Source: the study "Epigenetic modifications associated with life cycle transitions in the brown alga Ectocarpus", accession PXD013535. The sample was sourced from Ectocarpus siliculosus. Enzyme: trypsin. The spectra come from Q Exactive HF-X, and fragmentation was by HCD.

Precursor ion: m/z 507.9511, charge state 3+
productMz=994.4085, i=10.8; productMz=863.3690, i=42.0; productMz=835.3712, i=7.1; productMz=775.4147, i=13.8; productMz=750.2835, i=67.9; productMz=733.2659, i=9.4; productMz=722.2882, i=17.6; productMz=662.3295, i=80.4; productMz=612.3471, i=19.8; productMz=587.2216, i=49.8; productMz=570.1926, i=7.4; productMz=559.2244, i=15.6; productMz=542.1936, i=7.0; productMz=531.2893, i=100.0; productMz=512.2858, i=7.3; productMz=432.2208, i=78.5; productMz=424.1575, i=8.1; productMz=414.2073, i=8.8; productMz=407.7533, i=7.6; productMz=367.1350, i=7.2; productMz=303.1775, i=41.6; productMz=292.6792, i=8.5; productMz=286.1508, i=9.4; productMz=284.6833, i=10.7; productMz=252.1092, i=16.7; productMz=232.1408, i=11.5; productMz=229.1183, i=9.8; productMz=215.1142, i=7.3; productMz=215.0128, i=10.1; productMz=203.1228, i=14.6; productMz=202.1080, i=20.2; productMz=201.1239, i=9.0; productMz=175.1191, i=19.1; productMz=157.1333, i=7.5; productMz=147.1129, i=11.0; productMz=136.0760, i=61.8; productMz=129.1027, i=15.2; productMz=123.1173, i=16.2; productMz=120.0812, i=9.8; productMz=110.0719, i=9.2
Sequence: AIRDGVIDAVIDHK, tentative, 60%
Observed mass: 1520.831 Da
Interpreted peaks: imm(H) 110.0719 | y1-H2O 129.1027 | y1 147.1129 | a2 157.1333 | y4 512.2858 | b6 612.3471
Apparently also in the isolation window: NHDGYYLMVEAGR [z=3] - y1 175.1191 | y2 232.1408 | b2 252.1092 | y3 303.1775 | b3 367.1350 | b4 424.1575 | y4 432.2208 | y5 531.2893 | b5 587.2216 | y6 662.3295 | b6 750.2835 | y7 775.4147 | b7 863.3690 | b8 994.4085